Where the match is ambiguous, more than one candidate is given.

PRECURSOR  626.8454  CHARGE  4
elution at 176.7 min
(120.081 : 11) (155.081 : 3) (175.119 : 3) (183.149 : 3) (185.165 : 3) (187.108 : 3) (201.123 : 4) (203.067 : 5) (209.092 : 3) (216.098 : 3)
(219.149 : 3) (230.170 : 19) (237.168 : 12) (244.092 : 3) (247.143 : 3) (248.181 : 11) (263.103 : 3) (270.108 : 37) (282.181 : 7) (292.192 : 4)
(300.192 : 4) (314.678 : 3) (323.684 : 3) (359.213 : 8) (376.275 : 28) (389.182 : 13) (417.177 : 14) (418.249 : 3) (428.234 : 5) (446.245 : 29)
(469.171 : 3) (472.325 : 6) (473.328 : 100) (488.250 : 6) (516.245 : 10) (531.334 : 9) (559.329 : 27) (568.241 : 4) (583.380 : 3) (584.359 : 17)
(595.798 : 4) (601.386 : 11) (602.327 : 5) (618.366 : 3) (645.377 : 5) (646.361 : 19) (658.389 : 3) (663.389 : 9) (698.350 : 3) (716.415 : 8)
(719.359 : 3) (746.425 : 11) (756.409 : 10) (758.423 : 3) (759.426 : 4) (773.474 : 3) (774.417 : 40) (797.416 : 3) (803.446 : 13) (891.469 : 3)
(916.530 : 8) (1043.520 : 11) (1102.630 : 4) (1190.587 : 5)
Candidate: (+229.16)-ESLSQPGDFVLSVLSDQPK(+229.16) (prob. 0.99)
Calculated monoisotopic mass: 2503.3576 Da | Bond coverage: 14 of 18 | Protein: Tyrosine-protein phosphatase non-receptor type 6 (PTPN6, P29350) | Protein positions: 137-155 | Taxon: Homo sapiens | Precursor neutral mass: 2503.352 Da | Residues whose order the peaks leave open: P6-D8, V10-L11, S12-V13
Labelled peaks:
120.08  imm F
155.08  internal PG
187.11  internal SV
201.12  internal SL
203.07  internal SD
216.10  internal SQ
219.15  internal FV-CO
230.17  cleaved tag
237.17  y2^2
244.09  internal DQ
247.14  internal FV
263.10  internal DF
270.11  internal PGD
282.18  internal VLS-H2O
300.19  internal VLS
359.21  b1
376.28  y1
417.18  internal PGDF
418.25  a2
428.23  b2-H2O
446.25  b2
473.33  y2
516.25  internal PGDFV
531.33  a3
559.33  b3
583.38  y3-H2O
584.36  y3-NH3
601.39  y3
618.37  a4
646.36  b4
716.42  y4
746.43  a5
756.41  b5-H2O
774.42  b5
803.45  y5
916.53  y6
1043.52  b8
1102.63  y8
1190.59  b9

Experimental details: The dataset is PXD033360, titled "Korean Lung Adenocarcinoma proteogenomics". Origin (species): Homo sapiens. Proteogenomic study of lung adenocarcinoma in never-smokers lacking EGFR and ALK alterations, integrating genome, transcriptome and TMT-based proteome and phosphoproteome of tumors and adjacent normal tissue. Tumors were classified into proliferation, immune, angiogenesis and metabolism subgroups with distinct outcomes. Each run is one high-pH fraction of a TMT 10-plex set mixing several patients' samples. Sample conditions: material: lung tissue; clinical group: never-smoker lung adenocarcinoma without EGFR or ALK alteration; extract: tryptic peptides, high-pH reversed-phase fraction, global proteome; fraction: 22. Proteins were subjected to digestion with trypsin. Instrument and fragmentation method: Q Exactive, HCD.